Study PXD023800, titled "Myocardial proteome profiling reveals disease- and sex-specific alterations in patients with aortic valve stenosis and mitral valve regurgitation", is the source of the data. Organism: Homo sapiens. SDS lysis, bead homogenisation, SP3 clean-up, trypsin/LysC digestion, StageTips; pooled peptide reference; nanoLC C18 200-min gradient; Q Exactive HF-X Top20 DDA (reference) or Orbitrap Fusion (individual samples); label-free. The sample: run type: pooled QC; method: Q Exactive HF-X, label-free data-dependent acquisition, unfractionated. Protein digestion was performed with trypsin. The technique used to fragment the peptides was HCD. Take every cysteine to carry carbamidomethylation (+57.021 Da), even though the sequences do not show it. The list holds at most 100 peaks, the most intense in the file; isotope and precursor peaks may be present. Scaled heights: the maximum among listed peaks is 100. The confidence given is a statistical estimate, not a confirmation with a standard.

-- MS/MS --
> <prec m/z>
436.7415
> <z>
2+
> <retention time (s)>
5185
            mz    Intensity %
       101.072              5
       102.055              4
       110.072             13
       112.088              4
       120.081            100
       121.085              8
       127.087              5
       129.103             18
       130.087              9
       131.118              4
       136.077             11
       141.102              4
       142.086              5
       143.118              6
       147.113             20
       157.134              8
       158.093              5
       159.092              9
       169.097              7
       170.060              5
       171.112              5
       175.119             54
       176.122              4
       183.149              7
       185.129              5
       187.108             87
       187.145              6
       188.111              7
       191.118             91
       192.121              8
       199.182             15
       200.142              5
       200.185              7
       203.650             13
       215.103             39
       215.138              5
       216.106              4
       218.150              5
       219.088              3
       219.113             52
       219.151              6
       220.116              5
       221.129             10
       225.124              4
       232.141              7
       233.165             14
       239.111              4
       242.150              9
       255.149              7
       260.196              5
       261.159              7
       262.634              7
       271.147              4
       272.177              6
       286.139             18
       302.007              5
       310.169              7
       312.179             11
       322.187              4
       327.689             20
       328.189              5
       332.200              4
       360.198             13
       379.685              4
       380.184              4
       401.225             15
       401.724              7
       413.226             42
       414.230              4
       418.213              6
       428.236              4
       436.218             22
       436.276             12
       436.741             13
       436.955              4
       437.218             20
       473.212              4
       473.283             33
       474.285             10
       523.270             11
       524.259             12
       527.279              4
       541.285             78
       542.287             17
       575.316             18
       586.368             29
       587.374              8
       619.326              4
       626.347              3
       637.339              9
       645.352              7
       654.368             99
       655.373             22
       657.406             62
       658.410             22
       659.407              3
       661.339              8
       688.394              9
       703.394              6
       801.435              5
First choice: AFLQTHR - confident, 99%
PTMs: none | Formula: C39H61N13O10 | Calculated monoisotopic mass: 871.4664 Da | Mass error: +2.3 ppm | Intensity explained: 51% | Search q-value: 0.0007 | Protein: Myomesin-3 (MYOM3, Q5VTT5) | Position in protein: 114-120 | Protein's organism: Homo sapiens | Termini: one end was not made by the enzyme | Stretches of unproven order: none
Assigned peaks:
  101.072 imm(Q)
  110.072 imm(H)
  112.088 imm(R-NH3)
  120.081 imm(F)
  121.085 imm(F) isotope
  158.093 y1-NH3
  175.119 y1
  176.122 y1 isotope
  191.118 a2
  192.121 a2 isotope
  219.113 b2
  220.116 b2 isotope
  233.165 int FL-CO
  242.150 int LQ
  261.159 int FL
  262.634 y4-NH3 2+
  271.147 y4 2+
  312.179 y2
  327.689 y5 2+
  328.189 y5 2+ isotope
  332.200 b3
  401.225 y6 2+
  401.724 y6 2+ isotope
  413.226 y3
  414.230 y3 isotope
  436.741 precursor 2+
  523.270 y4-H2O
  524.259 y4-NH3
  541.285 y4
  542.287 y4 isotope
  637.339 y5-NH3
  654.368 y5
  655.373 y5 isotope
  801.435 y6